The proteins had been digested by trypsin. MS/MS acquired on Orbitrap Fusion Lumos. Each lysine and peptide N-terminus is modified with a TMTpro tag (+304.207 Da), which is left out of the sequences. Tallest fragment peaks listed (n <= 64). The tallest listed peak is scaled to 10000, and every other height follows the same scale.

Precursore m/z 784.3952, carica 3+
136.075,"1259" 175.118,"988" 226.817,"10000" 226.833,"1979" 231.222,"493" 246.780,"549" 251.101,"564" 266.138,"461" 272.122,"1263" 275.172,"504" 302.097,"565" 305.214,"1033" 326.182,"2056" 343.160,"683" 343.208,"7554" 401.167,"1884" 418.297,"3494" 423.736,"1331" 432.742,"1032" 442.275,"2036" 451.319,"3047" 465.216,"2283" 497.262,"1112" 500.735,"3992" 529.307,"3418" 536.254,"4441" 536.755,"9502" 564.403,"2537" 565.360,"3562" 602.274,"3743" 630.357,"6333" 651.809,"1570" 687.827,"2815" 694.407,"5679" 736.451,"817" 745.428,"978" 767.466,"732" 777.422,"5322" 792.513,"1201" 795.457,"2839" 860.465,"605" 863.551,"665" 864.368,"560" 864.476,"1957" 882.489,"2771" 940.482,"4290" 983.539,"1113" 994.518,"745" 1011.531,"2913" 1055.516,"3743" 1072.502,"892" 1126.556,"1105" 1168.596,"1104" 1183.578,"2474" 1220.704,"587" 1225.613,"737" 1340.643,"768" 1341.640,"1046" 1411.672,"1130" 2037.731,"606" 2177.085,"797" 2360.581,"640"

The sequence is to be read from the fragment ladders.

The neutral mass of the precursor (m/z 784.3952, 3+) is 2350.164 Da.

y series read C-terminus first; origin at water plus a proton (19.018):
y1 175.118: +156.100 = R
y3 343.208: +168.090 = a gap consistent with A + P
y4 442.275: +99.067 = V
y5 529.307: +87.032 = S
y6 630.357: +101.050 = T
y7 777.422: +147.065 = F
y8 940.482: +163.060 = Y
y9 1055.516: +115.034 = D
y10 1168.596: +113.080 = L/I
y11 1225.613: +57.017 = G
y12 1340.643: +115.030 = possibly D
Last y -> MH+ (whole peptide): 1010.53 = a stretch of undetermined residues

Series: b; read from: N-terminus; start: a proton (1.007):
b1 418.297: +417.290 = L/I with the terminal +304.21
b2 565.360: +147.063 = F
b3 694.407: +129.047 = E
b4 795.457: +101.050 = T
b5 882.489: +87.032 = S
b6 1011.531: +129.042 = E
b7 1126.556: +115.025 = possibly D
b8 1183.578: +57.022 = G
b10 1411.672: +228.094 = a gap consistent with D + L/I, or E + V, or M + P, or N + N

Together the steps give LFETSE(115.025 Da)GLDYFTSV(168.090 Da)R, with each open stretch written as its mass. Read L as L or I.

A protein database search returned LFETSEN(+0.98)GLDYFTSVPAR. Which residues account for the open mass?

N(+0.98) accounts for the 115.025 gap (calc. 115.027).
PA accounts for the 168.090 gap (calc. 168.090).
Whole peptide: calculated 2350.165 Da, measured 2350.164.

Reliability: 0.99
Fragment annotation: 175.118 -> y1; 343.208 -> y3; 442.275 -> y4; 529.307 -> y5; 630.357 -> y6; 777.422 -> y7; 940.482 -> y8; 1055.516 -> y9; 1168.596 -> y10; 1225.613 -> y11; 1340.643 -> y12; 418.297 -> b1; 565.360 -> b2; 694.407 -> b3; 795.457 -> b4; 882.489 -> b5; 1011.531 -> b6; 1126.556 -> b7; 1183.578 -> b8; 1411.672 -> b10; 326.182 -> y3-17; 864.476 -> b5-18; 983.539 -> a6; 302.097 -> int EN(+0.98)G; 401.167 -> int N(+0.98)GLD; 136.075 -> immonium Y; 305.214 -> intact tag; 1341.640 -> y12 13C